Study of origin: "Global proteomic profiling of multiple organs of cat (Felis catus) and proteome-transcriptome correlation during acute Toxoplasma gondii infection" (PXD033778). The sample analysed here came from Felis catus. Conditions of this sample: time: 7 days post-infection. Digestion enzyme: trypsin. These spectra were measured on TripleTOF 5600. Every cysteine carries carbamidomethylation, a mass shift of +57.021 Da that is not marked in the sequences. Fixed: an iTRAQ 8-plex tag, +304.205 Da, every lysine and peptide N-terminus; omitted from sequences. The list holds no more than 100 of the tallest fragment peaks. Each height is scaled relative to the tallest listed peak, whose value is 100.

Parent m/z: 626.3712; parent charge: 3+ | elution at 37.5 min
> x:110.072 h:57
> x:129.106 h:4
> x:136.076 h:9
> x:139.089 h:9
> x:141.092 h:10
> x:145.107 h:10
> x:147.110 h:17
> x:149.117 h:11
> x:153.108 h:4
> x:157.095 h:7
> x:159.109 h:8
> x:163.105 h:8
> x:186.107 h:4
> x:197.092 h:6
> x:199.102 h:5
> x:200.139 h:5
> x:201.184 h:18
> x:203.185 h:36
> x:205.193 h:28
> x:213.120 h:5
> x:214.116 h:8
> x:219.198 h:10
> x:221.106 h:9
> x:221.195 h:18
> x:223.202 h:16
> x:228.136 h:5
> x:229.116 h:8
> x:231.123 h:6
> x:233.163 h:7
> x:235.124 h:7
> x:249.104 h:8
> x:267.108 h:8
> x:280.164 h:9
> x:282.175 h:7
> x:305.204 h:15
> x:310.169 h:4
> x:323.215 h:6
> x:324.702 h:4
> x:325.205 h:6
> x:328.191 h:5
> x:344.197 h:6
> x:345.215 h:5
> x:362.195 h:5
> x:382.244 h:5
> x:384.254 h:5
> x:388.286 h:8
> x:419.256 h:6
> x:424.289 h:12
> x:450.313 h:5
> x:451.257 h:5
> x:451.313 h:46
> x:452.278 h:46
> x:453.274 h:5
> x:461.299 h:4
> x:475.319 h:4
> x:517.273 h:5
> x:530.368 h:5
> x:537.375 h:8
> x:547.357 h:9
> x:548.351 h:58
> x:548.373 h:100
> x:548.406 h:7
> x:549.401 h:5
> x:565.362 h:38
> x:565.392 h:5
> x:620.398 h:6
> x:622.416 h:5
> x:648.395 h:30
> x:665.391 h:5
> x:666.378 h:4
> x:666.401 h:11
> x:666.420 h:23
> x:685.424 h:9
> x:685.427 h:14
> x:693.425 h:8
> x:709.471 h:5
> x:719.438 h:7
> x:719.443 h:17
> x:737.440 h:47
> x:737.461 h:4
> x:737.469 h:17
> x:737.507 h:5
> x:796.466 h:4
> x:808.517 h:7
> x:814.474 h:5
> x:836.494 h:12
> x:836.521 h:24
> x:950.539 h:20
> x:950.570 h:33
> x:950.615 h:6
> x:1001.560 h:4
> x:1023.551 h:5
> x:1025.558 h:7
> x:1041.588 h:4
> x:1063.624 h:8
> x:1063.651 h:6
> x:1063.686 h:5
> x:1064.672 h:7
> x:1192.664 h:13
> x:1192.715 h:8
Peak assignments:
451.313	y1
548.373	y2
685.427	y3
814.474	y4
1041.588	y6
452.278	b1
565.362	b2
666.420	b3
737.440	b4
836.521	b5
950.570	b6
1063.651	b7
796.466	y4-H2O
547.357	b2-H2O
648.395	b3-H2O
719.438	b4-H2O
424.289	a1
537.375	a2
808.517	a5
200.139	internal-NL-CO
214.116	internal-VN
228.136	internal-NL
267.108	internal-EH
110.072	immonium H
First choice: FLTAVNLEHPK [almost certain, 99%]
PTMs: only the fixed ones | Error: -6.1 ppm | Matched intensity: 44% | Bond coverage: 10 of 10 | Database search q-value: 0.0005 | From protein: DSBA-like thioredoxin domain-containing protein (GSTK1, A0ABI7Y9V5) | Position in protein: 102-112 | Neutral mass: 1876.092 Da